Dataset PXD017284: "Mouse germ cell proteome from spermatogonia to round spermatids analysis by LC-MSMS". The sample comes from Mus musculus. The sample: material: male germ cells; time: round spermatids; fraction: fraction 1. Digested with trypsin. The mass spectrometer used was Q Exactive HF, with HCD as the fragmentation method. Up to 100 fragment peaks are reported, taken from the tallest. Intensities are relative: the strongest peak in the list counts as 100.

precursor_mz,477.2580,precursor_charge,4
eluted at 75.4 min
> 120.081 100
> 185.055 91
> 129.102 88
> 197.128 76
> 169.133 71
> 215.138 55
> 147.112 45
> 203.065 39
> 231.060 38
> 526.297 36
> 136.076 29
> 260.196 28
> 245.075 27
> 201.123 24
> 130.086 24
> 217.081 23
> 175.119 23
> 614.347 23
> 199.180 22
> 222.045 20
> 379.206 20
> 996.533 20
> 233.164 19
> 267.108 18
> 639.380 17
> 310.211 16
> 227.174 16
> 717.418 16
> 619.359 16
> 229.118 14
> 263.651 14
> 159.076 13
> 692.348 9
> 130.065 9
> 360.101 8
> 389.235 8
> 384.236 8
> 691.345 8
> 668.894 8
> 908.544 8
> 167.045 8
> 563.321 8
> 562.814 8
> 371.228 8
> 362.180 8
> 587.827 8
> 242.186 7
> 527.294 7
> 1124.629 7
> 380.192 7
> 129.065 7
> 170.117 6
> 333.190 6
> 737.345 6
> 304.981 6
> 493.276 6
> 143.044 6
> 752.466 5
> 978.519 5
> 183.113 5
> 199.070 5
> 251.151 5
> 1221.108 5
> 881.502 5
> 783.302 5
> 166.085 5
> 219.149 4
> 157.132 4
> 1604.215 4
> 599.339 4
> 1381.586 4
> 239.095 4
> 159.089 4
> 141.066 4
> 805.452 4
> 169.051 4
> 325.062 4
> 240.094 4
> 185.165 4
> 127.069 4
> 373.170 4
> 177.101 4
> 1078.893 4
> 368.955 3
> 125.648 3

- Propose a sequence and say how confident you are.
  DDEIPVLKDELIHELK, 0.99

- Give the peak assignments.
  129.102 y1-H2O, 147.112 y1, 203.065 a2, 231.060 b2, 526.297 y4, 260.196 y2, 130.086 y1-NH3, 996.533 y8, 639.380 y5, 310.211 IPV internal, 717.418 y12^2+, 619.359 y10^2+, 263.651 y4^2+, 360.101 b3, 389.235 y3, 668.894 y11^2+, 563.321 y9^2+ iso1, 562.814 y9^2+, 371.228 y3-H2O, 362.180 IHE-H2O internal, 242.186 y2-H2O, 1124.629 y9, 380.192 IHE internal, 493.276 ELIH internal, 752.466 y6, 978.519 y8-H2O, 881.502 y7, 373.170 KDE internal

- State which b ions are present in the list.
  b2 and b3.

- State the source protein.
  Eukaryotic translation initiation factor 5B (Eif5b, Q05D44), residues 949 to 964.

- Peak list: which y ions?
  y1, y2, y3, y4, y5, y6, y7, y8, y9, y10, y11 and y12.

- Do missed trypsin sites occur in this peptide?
  1 left uncut: after K8.